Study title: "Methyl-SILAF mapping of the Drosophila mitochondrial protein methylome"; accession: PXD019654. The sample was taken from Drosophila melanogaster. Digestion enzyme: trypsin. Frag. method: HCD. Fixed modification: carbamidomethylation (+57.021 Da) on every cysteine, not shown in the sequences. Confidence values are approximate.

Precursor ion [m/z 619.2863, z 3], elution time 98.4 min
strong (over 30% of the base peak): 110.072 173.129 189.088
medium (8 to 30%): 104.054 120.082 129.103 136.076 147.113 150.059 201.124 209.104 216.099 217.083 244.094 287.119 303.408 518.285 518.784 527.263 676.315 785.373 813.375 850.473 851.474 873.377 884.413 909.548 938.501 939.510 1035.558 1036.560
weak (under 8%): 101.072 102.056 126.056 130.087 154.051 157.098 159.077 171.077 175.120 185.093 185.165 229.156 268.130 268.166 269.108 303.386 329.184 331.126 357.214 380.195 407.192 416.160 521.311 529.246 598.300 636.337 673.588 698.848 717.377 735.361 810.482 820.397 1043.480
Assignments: 150.059 (y1 +M); 287.119 (y2 +H); 416.160 (y3 +E); 529.246 (y4 +L); 676.315 (y5 +F); 813.375 (y6 +H); 407.192 (y6 2+); 884.413 (y7 +A); 698.848 (y12 2+); 820.397 (y14 2+ +NE); 217.083 (b2 +SE); 331.126 (b3 +N); 873.377 (b8); 1043.480 (b10 +VA); 785.373 (b14 2+); 269.108 (y2-H2O); 189.088 (a2); 129.103 (int. GV-CO); 157.098 (int. GV); 209.104 (int. AH); 216.099 (int. EN-CO); 244.094 (int. EN); 380.195 (int. LEH); 527.263 (int. HFLE); 102.056 (E immonium); 104.054 (M immonium); 110.072 (H immonium); 120.082 (F immonium)
Peptide call: SENEKNNGVAHFLEHM (confidence 99%)
Theoretical neutral mass: 1854.8319 Da; Precursor mass error: +2.8 ppm; Intensity explained: 56%; Bond coverage: 11 of 15; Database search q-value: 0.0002; Source protein: Mitochondrial-processing peptidase subunit beta (UQCR-C1, Q9VFF0); Observed mass: 1854.837 Da; Termini: one end was not made by the enzyme